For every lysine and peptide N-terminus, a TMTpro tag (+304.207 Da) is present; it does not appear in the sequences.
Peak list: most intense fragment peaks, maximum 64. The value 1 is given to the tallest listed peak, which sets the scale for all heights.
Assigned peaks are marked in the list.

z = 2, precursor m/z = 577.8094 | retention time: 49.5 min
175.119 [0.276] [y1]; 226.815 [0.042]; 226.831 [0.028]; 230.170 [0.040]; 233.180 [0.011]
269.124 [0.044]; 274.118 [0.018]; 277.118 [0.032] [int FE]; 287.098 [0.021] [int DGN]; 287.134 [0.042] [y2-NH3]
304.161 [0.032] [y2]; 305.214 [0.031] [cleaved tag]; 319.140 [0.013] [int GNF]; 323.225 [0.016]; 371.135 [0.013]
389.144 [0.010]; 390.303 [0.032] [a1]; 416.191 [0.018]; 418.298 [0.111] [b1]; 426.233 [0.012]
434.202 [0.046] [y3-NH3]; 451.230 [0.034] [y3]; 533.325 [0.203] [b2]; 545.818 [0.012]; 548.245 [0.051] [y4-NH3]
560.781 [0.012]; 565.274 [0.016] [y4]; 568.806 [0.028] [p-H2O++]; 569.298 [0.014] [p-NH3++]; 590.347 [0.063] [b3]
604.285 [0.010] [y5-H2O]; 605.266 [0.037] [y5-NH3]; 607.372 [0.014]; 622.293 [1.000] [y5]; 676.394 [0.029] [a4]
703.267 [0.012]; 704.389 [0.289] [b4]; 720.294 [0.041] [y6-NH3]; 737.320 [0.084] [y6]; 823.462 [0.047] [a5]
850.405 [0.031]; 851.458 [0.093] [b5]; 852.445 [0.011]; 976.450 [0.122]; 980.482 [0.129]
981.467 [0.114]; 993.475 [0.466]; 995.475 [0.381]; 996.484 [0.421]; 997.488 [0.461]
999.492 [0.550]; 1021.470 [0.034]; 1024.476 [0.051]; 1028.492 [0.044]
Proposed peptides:
  LDGNFER | 0.99
PTMs: only the fixed ones; Calculated mass: 1153.6052 Da; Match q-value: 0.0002; From protein: Pyruvate, phosphate dikinase (ppdK, Q6MNT6); Protein positions: 544-550; Taxon: Bdellovibrio bacteriovorus

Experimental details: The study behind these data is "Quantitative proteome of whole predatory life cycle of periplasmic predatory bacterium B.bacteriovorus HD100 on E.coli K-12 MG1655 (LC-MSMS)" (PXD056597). Derived from Bdellovibrio bacteriovorus HD100. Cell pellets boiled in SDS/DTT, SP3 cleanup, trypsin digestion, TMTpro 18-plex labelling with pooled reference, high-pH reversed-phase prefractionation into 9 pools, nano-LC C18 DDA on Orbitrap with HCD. Recorded for this sample: strain: HD100 and K-12 MG1655; material: cell pellet; genotype: wild type; medium: Ca/HEPES buffer. Proteolytic enzyme: trypsin. Run on Orbitrap Fusion Lumos.